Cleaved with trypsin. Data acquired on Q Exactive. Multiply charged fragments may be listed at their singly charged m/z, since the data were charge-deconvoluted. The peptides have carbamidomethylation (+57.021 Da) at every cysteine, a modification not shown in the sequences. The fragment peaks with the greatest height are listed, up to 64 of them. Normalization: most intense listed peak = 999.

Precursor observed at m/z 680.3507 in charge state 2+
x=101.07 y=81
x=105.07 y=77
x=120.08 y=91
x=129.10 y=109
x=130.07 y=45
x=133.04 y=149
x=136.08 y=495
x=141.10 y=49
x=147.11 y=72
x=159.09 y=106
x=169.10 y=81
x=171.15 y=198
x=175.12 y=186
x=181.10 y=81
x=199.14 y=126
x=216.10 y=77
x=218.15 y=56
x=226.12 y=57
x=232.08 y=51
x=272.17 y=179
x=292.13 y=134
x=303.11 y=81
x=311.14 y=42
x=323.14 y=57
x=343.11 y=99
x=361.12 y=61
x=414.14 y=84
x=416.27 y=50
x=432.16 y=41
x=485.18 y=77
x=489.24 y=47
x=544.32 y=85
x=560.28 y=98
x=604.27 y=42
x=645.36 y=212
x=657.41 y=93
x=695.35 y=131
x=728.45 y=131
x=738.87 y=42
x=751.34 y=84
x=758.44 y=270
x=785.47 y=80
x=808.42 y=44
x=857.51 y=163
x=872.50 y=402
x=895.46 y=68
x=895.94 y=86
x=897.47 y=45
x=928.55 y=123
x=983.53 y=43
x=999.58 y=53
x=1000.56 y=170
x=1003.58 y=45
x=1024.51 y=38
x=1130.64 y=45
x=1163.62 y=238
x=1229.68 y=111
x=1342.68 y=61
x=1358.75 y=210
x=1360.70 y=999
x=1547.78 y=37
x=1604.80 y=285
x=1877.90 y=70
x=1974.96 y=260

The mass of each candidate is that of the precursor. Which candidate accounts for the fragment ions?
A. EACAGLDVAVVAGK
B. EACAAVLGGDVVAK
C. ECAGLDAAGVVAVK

Which one? B, EACAAVLGGDVVAK.

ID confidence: 0.99
Annotated peaks: 147.11 y(1), 218.15 y(2), 645.36 y(7), 758.44 y(8), 857.51 y(9), 928.55 y(10), 999.58 y(11), 361.12 b(3), 432.16 b(4), 129.10 y(1)-H2O, 343.11 b(3)-H2O, 414.14 b(4)-H2O, 485.18 b(5)-H2O, 133.04 imm(C(cam))